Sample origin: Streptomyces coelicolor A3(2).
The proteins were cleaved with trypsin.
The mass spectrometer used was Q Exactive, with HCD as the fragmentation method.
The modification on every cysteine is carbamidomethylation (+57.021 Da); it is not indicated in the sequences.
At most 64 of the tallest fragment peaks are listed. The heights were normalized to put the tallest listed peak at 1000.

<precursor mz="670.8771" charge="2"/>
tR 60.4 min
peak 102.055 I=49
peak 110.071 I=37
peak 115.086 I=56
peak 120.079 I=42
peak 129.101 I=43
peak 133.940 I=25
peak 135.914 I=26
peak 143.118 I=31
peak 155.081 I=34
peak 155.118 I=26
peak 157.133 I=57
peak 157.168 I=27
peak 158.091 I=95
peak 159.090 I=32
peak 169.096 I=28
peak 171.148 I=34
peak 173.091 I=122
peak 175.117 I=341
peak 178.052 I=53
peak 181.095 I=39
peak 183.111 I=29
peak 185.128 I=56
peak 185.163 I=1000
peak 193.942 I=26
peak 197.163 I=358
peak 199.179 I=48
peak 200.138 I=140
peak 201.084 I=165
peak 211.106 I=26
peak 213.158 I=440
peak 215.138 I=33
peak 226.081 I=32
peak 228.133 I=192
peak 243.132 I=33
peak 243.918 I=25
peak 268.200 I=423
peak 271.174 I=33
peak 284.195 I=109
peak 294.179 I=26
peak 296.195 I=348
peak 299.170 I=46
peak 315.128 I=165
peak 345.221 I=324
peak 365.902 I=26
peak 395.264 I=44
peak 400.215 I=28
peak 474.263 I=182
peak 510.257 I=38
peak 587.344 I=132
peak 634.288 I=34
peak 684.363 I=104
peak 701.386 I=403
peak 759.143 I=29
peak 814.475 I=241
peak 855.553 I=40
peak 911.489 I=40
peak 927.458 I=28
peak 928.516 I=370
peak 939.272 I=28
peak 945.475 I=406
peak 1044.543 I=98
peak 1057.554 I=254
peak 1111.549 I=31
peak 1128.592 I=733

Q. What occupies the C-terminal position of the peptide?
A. Arginine, i.e. R.

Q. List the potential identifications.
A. VIAENLNIEGLR, firm, 99%

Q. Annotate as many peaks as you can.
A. 102.055 (imm(E)) | 157.133 (internal-IA-CO) | 158.091 (y1-NH3+) | 173.091 (internal-AE-CO) | 175.117 (y1+) | 185.128 (internal-IA) | 185.163 (a2+) | 200.138 (internal-NL-CO) | 201.084 (internal-AE) | 213.158 (b2+) | 215.138 (internal-IE-CO) | 228.133 (internal-NL) | 243.132 (internal-IE) | 271.174 (y2-NH3+) | 284.195 (b3+) | 315.128 (internal-AEN) | 345.221 (y3+) | 474.263 (y4+) | 510.257 (b5-NH3+) | 587.344 (y5+) | 684.363 (y6-NH3+) | 701.386 (y6+) | 814.475 (y7+) | 911.489 (y8-NH3+) | 928.516 (y8+) | 1057.554 (y9+) | 1128.592 (y10+)